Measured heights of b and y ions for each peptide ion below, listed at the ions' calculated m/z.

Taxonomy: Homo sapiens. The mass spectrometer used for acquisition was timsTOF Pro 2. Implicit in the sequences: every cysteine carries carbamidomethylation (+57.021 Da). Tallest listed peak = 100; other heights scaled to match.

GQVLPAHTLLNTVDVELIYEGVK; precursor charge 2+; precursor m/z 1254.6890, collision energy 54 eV
<peak mz="703.389" i="100"/> b7
<peak mz="595.309" i="57"/> y5
<peak mz="950.519" i="49"/> y8
<peak mz="1245.695" i="44"/> b12
<peak mz="432.245" i="41"/> y4
<peak mz="804.436" i="22"/> b8
<peak mz="398.240" i="9"/> b4
<peak mz="1364.731" i="6"/> y12

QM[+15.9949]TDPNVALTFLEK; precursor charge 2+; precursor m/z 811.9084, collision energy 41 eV
<peak mz="276.155" i="100"/> y2
<peak mz="750.440" i="91"/> y6
<peak mz="492.176" i="76"/> b4
<peak mz="1131.641" i="69"/> y10
<peak mz="920.545" i="65"/> y8
<peak mz="1347.715" i="56"/> y12
<peak mz="802.340" i="46"/> b7
<peak mz="637.356" i="45"/> y5
<peak mz="536.308" i="41"/> y4
<peak mz="1246.668" i="32"/> y11
<peak mz="821.477" i="30"/> y7
<peak mz="1087.509" i="26"/> b10
<peak mz="1034.588" i="9"/> y9

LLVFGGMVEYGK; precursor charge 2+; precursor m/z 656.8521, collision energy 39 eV
<peak mz="840.392" i="100"/> y8
<peak mz="987.460" i="75"/> y9
<peak mz="326.244" i="57"/> b3
<peak mz="227.175" i="53"/> b2
<peak mz="595.309" i="53"/> y5
<peak mz="496.240" i="50"/> y4
<peak mz="367.198" i="44"/> y3
<peak mz="1086.529" i="34"/> y10
<peak mz="783.371" i="34"/> y7
<peak mz="530.334" i="25"/> b5
<peak mz="473.312" i="23"/> b4
<peak mz="817.464" i="23"/> b8
<peak mz="726.349" i="17"/> y6
<peak mz="1199.613" i="8"/> y11

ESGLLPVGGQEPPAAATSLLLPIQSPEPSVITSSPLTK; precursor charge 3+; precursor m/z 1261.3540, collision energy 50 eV
<peak mz="890.988" i="100"/> y17^2+
<peak mz="1261.210" i="93"/> y25^2+
<peak mz="733.409" i="66"/> y7
<peak mz="947.530" i="60"/> y18^2+
<peak mz="1004.072" i="55"/> y19^2+
<peak mz="500.271" i="54"/> b5
<peak mz="785.920" i="51"/> y15^2+
<peak mz="846.493" i="51"/> y8
<peak mz="1067.537" i="44"/> b11
<peak mz="696.393" i="42"/> b7
<peak mz="1332.679" i="37"/> b14
<peak mz="1355.742" i="36"/> y13
<peak mz="938.494" i="33"/> b10
<peak mz="545.329" i="32"/> y5
<peak mz="1060.614" i="7"/> y20^2+

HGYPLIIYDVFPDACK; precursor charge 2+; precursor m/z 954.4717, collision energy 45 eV
<peak mz="358.151" i="100"/> b3
<peak mz="1318.683" i="65"/> b11
<peak mz="737.329" i="64"/> y6
<peak mz="568.288" i="58"/> b5
<peak mz="590.260" i="57"/> y5
<peak mz="836.397" i="48"/> y7
<peak mz="951.424" i="47"/> y8
<peak mz="1072.546" i="38"/> b9
<peak mz="681.372" i="37"/> b6
<peak mz="1114.487" i="36"/> y9
<peak mz="493.208" i="36"/> y4
<peak mz="794.456" i="32"/> b7
<peak mz="957.519" i="30"/> b8
<peak mz="1227.571" i="23"/> y10
<peak mz="1550.792" i="23"/> y13
<peak mz="1340.656" i="7"/> y11

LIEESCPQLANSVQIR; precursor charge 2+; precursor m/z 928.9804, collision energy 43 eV
<peak mz="416.262" i="100"/> y3
<peak mz="716.405" i="99"/> y6
<peak mz="732.323" i="90"/> b6
<peak mz="900.526" i="80"/> y8
<peak mz="1125.637" i="52"/> y10
<peak mz="1285.668" i="43"/> y11
<peak mz="515.330" i="40"/> y4

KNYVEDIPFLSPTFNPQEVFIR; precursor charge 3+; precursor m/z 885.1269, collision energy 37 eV
<peak mz="862.430" i="100"/> b7
<peak mz="610.322" i="57"/> b10^2+
<peak mz="674.356" i="56"/> y11^2+
<peak mz="653.838" i="55"/> b11^2+
<peak mz="575.306" i="51"/> y9^2+
<peak mz="896.475" i="51"/> y15^2+
<peak mz="406.208" i="50"/> b3
<peak mz="444.751" i="50"/> y7^2+
<peak mz="435.271" i="43"/> y3
<peak mz="826.422" i="41"/> b14^2+
<peak mz="1183.589" i="41"/> b20^2+
<peak mz="480.245" i="40"/> b8^2+
<peak mz="534.340" i="40"/> y4
<peak mz="791.441" i="40"/> y6
<peak mz="774.414" i="39"/> y13^2+
<peak mz="1347.706" i="39"/> y11
<peak mz="888.494" i="39"/> y7
<peak mz="1060.520" i="39"/> b18^2+
<peak mz="752.888" i="38"/> b13^2+
<peak mz="1110.055" i="37"/> b19^2+
<peak mz="505.277" i="37"/> b4
<peak mz="553.779" i="36"/> b9^2+
<peak mz="883.443" i="35"/> b15^2+
<peak mz="717.872" i="33"/> y12^2+
<peak mz="749.346" i="32"/> b6
<peak mz="1002.537" i="31"/> y8
<peak mz="1219.636" i="25"/> b10
<peak mz="1149.605" i="24"/> y9
<peak mz="1206.118" i="24"/> y20^2+
<peak mz="1106.552" i="22"/> b9
<peak mz="634.320" i="22"/> b5
<peak mz="1250.653" i="21"/> y10
<peak mz="1651.837" i="21"/> b14
<peak mz="663.382" i="17"/> y5
<peak mz="1434.738" i="13"/> y12
<peak mz="1306.668" i="4"/> b11

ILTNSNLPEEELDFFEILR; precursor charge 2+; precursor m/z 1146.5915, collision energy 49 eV
<peak mz="756.425" i="100"/> b7
<peak mz="939.493" i="62"/> y7
<peak mz="1052.578" i="50"/> y8
<peak mz="1536.758" i="50"/> y12
<peak mz="530.330" i="42"/> y4
<peak mz="982.520" i="38"/> b9
<peak mz="643.341" i="30"/> b6
<peak mz="853.478" i="29"/> b8

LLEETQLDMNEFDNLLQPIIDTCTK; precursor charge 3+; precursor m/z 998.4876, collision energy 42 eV
<peak mz="947.487" i="100"/> y8
<peak mz="624.266" i="47"/> y5
<peak mz="714.367" i="43"/> b6
<peak mz="708.382" i="34"/> y12^2+
<peak mz="586.308" i="32"/> b5
<peak mz="942.478" i="29"/> b8
<peak mz="1075.545" i="27"/> y9
<peak mz="485.261" i="27"/> b4
<peak mz="1188.629" i="25"/> y10
<peak mz="538.276" i="24"/> y9^2+
<peak mz="827.451" i="24"/> b7
<peak mz="1140.548" i="23"/> y19^2+
<peak mz="474.247" i="23"/> y8^2+
<peak mz="227.175" i="22"/> b2
<peak mz="594.818" i="22"/> y10^2+
<peak mz="903.951" i="22"/> y15^2+
<peak mz="1530.783" i="22"/> y13
<peak mz="1319.622" i="21"/> y22^2+
<peak mz="1084.006" i="20"/> y18^2+
<peak mz="1316.604" i="20"/> b11
<peak mz="408.191" i="19"/> y3
<peak mz="737.350" i="18"/> y6
<peak mz="1187.561" i="16"/> b10
<peak mz="509.239" i="16"/> y4
<peak mz="356.218" i="15"/> b3
<peak mz="369.179" i="15"/> y6^2+
<peak mz="1301.713" i="13"/> y11
<peak mz="850.434" i="12"/> y7
<peak mz="960.972" i="11"/> y16^2+
<peak mz="839.429" i="9"/> y14^2+
<peak mz="1415.756" i="8"/> y12
<peak mz="1073.518" i="7"/> b9

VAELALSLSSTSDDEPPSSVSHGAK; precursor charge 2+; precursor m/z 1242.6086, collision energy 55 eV
<peak mz="484.277" i="100"/> b5
<peak mz="685.363" i="77"/> y7
<peak mz="1095.543" i="69"/> y11
<peak mz="966.500" i="64"/> y10
<peak mz="684.393" i="49"/> b7
<peak mz="413.239" i="9"/> b4

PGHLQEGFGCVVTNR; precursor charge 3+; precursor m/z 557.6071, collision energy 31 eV
<peak mz="489.278" i="100"/> y4
<peak mz="805.398" i="82"/> y7
<peak mz="719.347" i="54"/> b7
<peak mz="588.346" i="37"/> y5
<peak mz="748.377" i="32"/> y6
<peak mz="390.210" i="32"/> y3
<peak mz="662.326" i="21"/> b6
<peak mz="542.237" i="19"/> b10^2+
<peak mz="923.437" i="19"/> b9
<peak mz="294.677" i="18"/> y5^2+
<peak mz="433.711" i="17"/> b8^2+
<peak mz="533.283" i="17"/> b5
<peak mz="245.143" i="16"/> y4^2+
<peak mz="267.145" i="16"/> b5^2+
<peak mz="405.224" i="16"/> b4
<peak mz="591.772" i="15"/> b11^2+
<peak mz="289.162" i="15"/> y2
<peak mz="360.177" i="14"/> b7^2+
<peak mz="866.416" i="14"/> b8
<peak mz="292.140" i="11"/> b3
<peak mz="1083.468" i="10"/> b10
<peak mz="1182.536" i="8"/> b11
<peak mz="952.467" i="7"/> y8
<peak mz="1138.531" i="7"/> y10
<peak mz="1009.488" i="6"/> y9
<peak mz="331.666" i="1"/> b6^2+

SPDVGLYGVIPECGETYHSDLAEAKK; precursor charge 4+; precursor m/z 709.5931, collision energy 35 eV
<peak mz="917.917" i="100"/> y16^2+
<peak mz="789.378" i="48"/> b8
<peak mz="804.870" i="35"/> y14^2+
<peak mz="869.391" i="33"/> y15^2+
<peak mz="724.854" i="24"/> y13^2+
<peak mz="861.468" i="23"/> y8
<peak mz="631.822" i="22"/> y11^2+
<peak mz="499.767" i="22"/> y9^2+
<peak mz="546.325" i="18"/> y5
<peak mz="569.293" i="17"/> b6
<peak mz="659.409" i="17"/> y6
<peak mz="774.436" i="16"/> y7
<peak mz="1161.590" i="16"/> y10
<peak mz="974.459" i="15"/> y17^2+
<peak mz="888.446" i="14"/> b9
<peak mz="998.527" i="14"/> y9
<peak mz="346.245" i="13"/> y3
<peak mz="456.209" i="7"/> b5
<peak mz="1001.530" i="2"/> b10
<peak mz="1262.638" i="2"/> y11